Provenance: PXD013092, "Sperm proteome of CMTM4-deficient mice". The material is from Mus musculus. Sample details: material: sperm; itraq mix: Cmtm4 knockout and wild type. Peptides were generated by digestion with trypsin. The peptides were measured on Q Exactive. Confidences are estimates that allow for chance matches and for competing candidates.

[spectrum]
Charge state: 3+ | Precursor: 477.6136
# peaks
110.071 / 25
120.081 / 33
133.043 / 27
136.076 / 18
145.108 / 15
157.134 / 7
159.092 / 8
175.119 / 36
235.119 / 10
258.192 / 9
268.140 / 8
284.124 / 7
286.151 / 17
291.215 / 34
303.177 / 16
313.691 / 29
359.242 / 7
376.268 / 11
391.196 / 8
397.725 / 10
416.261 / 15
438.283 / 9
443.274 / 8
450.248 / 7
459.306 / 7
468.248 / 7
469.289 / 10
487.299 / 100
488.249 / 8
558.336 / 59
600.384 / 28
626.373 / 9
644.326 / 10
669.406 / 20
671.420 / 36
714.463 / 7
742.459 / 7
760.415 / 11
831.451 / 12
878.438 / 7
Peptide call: (+144.10)-ITQLC(+57.02)LAAIQR
Estimated probability: 99%
Explained intensity: 57%
Backbone bonds with an ion: 9 of 10
From protein: Protein MON2 homolog (Mon2, Q80TL7)
Position in protein: 82-92
Protein's organism: Mus musculus
Order not fixed by the main ion series: none
Peak assignments:
133.04	immonium C(cam)
145.11	whole tag
175.12	y1
258.19	b1
286.15	y2-NH3
303.18	y2
359.24	b2
416.26	y3
459.31	a3
469.29	b3-H2O
487.30	b3
558.34	y5
600.38	b4
671.42	y6
760.42	b5
831.45	y7